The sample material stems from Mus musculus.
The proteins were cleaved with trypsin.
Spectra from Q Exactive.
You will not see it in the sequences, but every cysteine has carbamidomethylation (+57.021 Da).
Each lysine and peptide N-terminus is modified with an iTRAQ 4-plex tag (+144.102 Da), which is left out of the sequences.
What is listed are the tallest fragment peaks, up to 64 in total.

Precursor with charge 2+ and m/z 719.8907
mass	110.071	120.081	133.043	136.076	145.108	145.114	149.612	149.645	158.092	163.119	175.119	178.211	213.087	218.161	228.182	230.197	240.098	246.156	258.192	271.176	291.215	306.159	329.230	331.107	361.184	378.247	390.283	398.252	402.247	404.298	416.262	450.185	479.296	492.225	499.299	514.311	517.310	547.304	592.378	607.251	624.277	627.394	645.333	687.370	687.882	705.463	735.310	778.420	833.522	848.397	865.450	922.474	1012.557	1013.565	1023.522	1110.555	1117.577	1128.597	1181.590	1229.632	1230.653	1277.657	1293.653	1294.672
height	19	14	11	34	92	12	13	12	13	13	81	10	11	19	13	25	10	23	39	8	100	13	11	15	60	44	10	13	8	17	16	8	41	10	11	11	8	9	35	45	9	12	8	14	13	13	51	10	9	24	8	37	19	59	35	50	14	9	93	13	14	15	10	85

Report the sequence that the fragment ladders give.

The precursor at m/z 719.8907 with charge 2+ has a neutral mass of 1437.767 Da.

y ladder from the C-terminus, baseline water + proton = 19.018:
y1 175.119: +156.101 = R
y2 246.156: +71.037 = A
y ion 778.420: +532.264 = unidentified residues
y ion 865.450: +87.030 = S
y ion 922.474: +57.024 = G
y ion 1023.522: +101.048 = T
y ion 1110.555: +87.033 = S
y ion 1181.590: +71.035 = A
Intact peptide (MH+) less the final y ion: 257.18 = L/I with the terminal +144.10

From the N-terminus, the b series, with one proton (1.007) as its origin:
b1 258.192: +257.185 = L/I with the terminal +144.10
b2 329.230: +71.038 = A
b3 416.262: +87.032 = S
b4 517.310: +101.048 = T

These singly charged ions give only part of the sequence: LASTGS[532.264]AR. Each L may be isoleucine.

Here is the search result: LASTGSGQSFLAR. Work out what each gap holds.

GQSFL weighs 532.265, for the gap of 532.264.
Peptide mass: 1437.770 Da (calculated).

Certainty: very high, 99%
Fragment matches: {"imm F": 120.08, "cleaved tag": 145.11, "y1-NH3+": 158.09, "y1+": 175.12, "a1+": 230.20, "y2+": 246.16, "b1+": 258.19, "b2+": 329.23, "b3-H2O+": 398.25, "b3+": 416.26, "b4-H2O+": 499.30, "b4+": 517.31, "y7+": 778.42, "y8+": 865.45, "y9+": 922.47, "y10+": 1023.52, "y11+": 1110.56, "y12+": 1181.59}